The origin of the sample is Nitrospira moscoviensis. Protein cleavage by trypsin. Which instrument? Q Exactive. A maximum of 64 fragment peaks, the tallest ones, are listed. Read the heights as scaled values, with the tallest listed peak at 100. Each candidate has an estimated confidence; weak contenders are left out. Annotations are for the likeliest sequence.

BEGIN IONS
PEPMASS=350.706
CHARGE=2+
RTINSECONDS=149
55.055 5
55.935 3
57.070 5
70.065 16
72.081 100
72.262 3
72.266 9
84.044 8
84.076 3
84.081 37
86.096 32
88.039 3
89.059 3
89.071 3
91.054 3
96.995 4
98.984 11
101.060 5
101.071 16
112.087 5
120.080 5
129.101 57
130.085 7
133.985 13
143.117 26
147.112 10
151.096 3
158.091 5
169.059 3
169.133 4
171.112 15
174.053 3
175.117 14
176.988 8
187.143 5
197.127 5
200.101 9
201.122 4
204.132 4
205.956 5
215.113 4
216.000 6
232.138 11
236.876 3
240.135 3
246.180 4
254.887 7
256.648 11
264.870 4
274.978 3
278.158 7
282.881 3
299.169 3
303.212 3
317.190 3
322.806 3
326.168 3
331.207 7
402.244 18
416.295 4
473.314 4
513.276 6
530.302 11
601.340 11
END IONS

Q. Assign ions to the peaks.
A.
72.08 → imm V
84.04 → imm Q-17
101.07 → imm Q
112.09 → imm R-17
143.12 → a2
158.09 → y1-17
171.11 → b2
175.12 → y1
215.11 → y2-17
232.14 → y2
299.17 → b3
331.21 → y3
402.24 → y4
513.28 → y5-17
530.30 → y5
601.34 → y6

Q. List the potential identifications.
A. {"VAQAVGR": "very high, 99%"}

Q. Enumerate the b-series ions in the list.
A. b2 and b3.

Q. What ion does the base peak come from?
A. The annotation at m/z 72.081 is imm V, which stands for the immonium ion of valine.